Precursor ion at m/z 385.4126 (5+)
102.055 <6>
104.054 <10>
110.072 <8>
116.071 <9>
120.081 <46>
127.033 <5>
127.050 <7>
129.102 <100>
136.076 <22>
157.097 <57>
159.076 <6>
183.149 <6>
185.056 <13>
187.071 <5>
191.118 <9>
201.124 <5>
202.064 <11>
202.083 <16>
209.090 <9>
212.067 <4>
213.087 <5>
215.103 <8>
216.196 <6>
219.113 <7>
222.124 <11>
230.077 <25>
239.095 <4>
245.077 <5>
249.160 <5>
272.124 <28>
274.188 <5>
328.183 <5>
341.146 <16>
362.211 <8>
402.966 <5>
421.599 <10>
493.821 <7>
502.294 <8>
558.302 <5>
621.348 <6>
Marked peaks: 493.821: y9++, 421.599: y11+++ +YL, 215.103: b2 +VD, 187.071: y2-H2O, 102.055: imm E, 104.054: imm M, 136.076: imm Y
Proposed peptides:
1) VDADEMYLKGKLVKKEG - 0.60

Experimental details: The sample originates from Siniperca chuatsi. Experimental condition: material: fermented fish (Chouguiyu); treatment: spontaneous fermentation; time: 8 days fermentation; extract: peptide extract (0.01 M HCl, ethanol deproteinised). Protease: none. Acquisition details: instrument Q Exactive HF, fragmentation HCD.